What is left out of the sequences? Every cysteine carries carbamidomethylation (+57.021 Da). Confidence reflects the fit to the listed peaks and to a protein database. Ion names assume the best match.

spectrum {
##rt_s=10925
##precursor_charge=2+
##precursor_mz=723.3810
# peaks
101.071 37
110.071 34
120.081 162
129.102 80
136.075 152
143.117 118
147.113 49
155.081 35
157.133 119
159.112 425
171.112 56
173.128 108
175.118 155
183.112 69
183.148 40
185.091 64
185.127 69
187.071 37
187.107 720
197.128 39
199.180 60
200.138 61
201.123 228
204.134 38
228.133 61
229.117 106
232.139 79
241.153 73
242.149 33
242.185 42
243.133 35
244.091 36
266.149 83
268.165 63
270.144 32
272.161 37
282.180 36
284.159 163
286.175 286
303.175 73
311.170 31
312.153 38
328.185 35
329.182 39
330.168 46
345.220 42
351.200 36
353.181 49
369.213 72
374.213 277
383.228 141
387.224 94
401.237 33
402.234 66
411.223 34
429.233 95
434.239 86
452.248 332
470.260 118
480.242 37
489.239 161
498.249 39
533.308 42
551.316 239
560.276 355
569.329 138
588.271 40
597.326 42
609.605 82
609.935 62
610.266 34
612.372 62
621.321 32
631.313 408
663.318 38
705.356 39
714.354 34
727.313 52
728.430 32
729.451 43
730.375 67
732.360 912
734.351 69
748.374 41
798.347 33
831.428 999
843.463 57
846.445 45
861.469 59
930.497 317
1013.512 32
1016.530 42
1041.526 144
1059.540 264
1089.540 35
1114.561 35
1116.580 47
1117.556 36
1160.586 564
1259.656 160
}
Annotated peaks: 175.118 (y1+ +R); 232.139 (y2+ +G); 303.175 (y3+ +A); 374.213 (y4+ +A); 489.239 (y5+ +D); 560.276 (y6+ +A); 631.313 (y7+ +A); 732.360 (y8+ +T); 831.428 (y9+ +V); 930.497 (y10+ +V); 1059.540 (y11+ +T(fo)); 1160.586 (y12+ +T); 1259.656 (y13+ +V); 187.107 (b2+ +SV); 286.175 (b3+ +V); 387.224 (b4+ +T); 714.354 (y8-H2O+); 1041.526 (y11-H2O+); 621.321 (y13-H2O++); 268.165 (b3-H2O+); 369.213 (b4-H2O+); 498.249 (b5-H2O+); 597.326 (b6-H2O+); 159.112 (a2+); 173.128 (int. VT-CO); 183.112 (int. VT-H2O); 187.071 (int. AD); 201.123 (int. VT); 229.117 (int. T(fo)V); 272.161 (int. VTA); 328.185 (int. T(fo)VV); 429.233 (int. VVTT(fo))
Candidate: SVVTT(fo)VVTAADAAGR - 90%
PTMs: formylation on T5; Mass error: -3.3 ppm; Backbone bonds with an ion: 13 of 14; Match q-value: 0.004; Observed mass: 1444.747 Da

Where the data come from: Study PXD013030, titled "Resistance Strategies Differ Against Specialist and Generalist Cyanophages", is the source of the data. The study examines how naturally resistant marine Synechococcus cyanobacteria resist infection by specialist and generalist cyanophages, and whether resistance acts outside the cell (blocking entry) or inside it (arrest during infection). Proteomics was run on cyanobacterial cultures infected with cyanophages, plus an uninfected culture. Sample conditions: organism: Synechococcus; treatment: cyanophage infection. The digest was prepared with trypsin. Instrument: Q Exactive (fragmentation by HCD).